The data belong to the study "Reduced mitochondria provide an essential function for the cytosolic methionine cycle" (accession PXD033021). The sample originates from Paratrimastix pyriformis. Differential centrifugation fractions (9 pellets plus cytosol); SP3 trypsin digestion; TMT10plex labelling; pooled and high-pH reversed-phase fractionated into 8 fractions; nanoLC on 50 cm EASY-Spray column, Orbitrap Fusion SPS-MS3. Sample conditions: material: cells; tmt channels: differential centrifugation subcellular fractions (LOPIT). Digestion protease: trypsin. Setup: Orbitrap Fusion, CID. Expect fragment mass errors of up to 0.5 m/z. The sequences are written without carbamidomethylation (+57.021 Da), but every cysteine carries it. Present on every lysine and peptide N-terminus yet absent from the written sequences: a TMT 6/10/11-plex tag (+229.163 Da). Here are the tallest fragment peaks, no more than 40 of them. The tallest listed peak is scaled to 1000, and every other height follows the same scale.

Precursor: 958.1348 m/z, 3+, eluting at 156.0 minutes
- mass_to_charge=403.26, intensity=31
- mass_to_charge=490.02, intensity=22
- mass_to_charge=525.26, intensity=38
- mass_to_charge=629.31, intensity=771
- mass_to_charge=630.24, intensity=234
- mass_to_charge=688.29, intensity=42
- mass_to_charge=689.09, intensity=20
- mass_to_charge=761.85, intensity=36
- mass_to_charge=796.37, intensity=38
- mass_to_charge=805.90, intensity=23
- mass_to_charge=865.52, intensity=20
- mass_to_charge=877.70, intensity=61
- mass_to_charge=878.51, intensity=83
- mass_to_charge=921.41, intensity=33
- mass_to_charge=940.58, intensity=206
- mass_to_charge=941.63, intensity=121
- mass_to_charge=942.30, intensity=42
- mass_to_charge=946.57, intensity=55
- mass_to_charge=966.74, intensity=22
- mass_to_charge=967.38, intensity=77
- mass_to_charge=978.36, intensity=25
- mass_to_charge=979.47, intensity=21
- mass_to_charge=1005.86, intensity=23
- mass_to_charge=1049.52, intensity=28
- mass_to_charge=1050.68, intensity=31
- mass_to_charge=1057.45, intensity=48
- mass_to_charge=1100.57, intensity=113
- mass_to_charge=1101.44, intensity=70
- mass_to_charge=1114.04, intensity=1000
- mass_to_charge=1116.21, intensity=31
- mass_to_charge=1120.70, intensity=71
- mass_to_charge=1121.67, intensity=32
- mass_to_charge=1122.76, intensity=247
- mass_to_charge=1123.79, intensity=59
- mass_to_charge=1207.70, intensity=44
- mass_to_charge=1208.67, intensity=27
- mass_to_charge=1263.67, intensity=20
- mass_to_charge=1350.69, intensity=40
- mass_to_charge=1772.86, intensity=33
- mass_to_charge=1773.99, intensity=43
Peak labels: y3 (403.26), y5 (629.31), y8 (940.58), y9 (1100.57), y10 (1263.67), y11 (1350.69), b5 (865.52), b7 (1049.52), b8 (1120.70), b9 (1207.70), b11^2+ (761.85), b13 (1772.86), b17^2+ (1122.76), b12-H2O^2+ (796.37), y5 iso1 (630.24), y8 iso1 (941.63), y9 iso1 (1101.44), b8 iso1 (1121.67), b9 iso1 (1208.67), b13 iso1 (1773.99)
Candidates:
1. MINNYLAASWESYCPTIPELDR (firm, 99%)
Modified residues: only the fixed ones
Molecular formula: C125[13C]4H195N30[15N]O39S2
Explained intensity: 56%
Backbone bonds with an ion: 10 of 21
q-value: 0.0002
Observed mass: 2871.383 Da
Stretches of unproven order: M1-Y5, L6-A7, W10-E11, P15-I17, P18-E19, L20-R22